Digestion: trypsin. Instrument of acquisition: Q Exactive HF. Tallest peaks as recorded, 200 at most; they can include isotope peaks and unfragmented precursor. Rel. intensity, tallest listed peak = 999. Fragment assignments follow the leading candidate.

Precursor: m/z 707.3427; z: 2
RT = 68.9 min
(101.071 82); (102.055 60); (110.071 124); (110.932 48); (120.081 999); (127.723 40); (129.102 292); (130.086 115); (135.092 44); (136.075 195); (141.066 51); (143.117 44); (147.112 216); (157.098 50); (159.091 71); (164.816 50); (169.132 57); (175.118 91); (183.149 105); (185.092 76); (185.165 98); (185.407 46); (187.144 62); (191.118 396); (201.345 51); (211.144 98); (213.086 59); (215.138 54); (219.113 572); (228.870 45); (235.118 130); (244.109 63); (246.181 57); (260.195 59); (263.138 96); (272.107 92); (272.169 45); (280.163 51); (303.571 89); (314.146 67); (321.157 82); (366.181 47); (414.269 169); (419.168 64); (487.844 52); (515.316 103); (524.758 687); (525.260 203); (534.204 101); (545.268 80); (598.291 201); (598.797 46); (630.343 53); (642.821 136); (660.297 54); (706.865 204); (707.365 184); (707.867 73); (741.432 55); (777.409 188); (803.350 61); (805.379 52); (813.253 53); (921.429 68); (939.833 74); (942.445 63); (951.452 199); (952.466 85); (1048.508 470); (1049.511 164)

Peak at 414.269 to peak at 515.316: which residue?
With a residue mass of 101.048, threonine (T) matches the gap of 101.047.

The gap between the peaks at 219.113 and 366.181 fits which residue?
A gap of 147.068 fits phenylalanine (F), residue mass 147.068.

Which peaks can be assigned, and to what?
mz,ion
147.112,y1 +K
246.181,y2 +V
414.269,y4 +PA
515.316,y5 +T
630.343,y6 +D
777.409,y7 +F
951.452,y8 +C(pam)
1048.508,y9 +P
524.758,y9(2+)
598.291,y10(2+) +F
219.113,b2 +AF
366.181,b3 +F
129.102,y1-H2O
130.086,y1-NH3
191.118,a2
244.109,internal PC(pam)-CO
272.107,internal PC(pam)
120.081,immonium F
525.260,y9(2+) iso1
598.797,y10(2+) iso1
1049.511,y9 iso1

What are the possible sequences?
1. AFFPC(pam)FDTPAVK, 90%